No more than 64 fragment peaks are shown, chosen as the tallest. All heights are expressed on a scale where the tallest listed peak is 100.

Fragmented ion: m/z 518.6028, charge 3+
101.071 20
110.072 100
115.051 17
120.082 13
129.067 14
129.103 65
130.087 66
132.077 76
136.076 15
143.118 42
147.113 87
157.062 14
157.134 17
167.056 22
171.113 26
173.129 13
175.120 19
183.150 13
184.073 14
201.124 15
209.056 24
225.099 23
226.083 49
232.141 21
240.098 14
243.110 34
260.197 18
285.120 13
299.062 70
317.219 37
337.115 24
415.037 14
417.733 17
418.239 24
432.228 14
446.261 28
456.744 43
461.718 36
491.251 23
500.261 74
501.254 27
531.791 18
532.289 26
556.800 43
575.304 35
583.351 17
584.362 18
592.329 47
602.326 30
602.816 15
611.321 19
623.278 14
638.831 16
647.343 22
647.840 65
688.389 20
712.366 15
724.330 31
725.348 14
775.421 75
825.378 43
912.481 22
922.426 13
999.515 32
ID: NQQALSHSIEEGLK
Certainty: 0.99
Other candidates: none
Mods: none
Mass error: +1.3 ppm
Matched intensity: 55%
Protein match: E3 ubiquitin-protein ligase RING2 (RNF2, Q99496)
Position in protein: 136-149
Protein's organism: Homo sapiens
Precursor neutral mass: 1552.787 Da
Cleavage: one end was not made by the enzyme
Fragment ions: y_1 (147.113), y_2 (260.197), y_3 (317.219), y_4 (446.261), y_5 (575.304), y_6 (688.389), y_7 (775.421), y_8 (912.481), y_8++ (456.744), y_9 (999.515), y_9++ (500.261), y_10++ (556.800), b_2 (243.110), y_1-H2O (129.103), y_1-NH3 (130.087), y_9-H2O++ (491.251), y_12-H2O++ (647.343), y_12-NH3++ (647.840), b_2-H2O (225.099), b_2-NH3 (226.083), int(GL-CO) (143.118), int(GL) (171.113), int(LS-CO) (173.129), int(LS) (201.124), imm Q (101.071), imm H (110.072)

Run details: The sample derives from Homo sapiens. The study examines how the deubiquitinase USP7 and TRIM27 contribute to the non-canonical PRC1.1 Polycomb complex in leukemia cells. GFP-tagged Polycomb subunits or USP7 were pulled down from K562 nuclear extracts, and interactors were quantified label-free. Pull-downs compared USP7 inhibitor (P22077) treatment with DMSO vehicle. Sample details: strain: K562; genotype: expressing GFP-RING1B; treatment: vehicle (DMSO); extract: GFP-Trap pull-down. Digest: trypsin. The mass spectrometer used was Q Exactive, with HCD as the fragmentation method.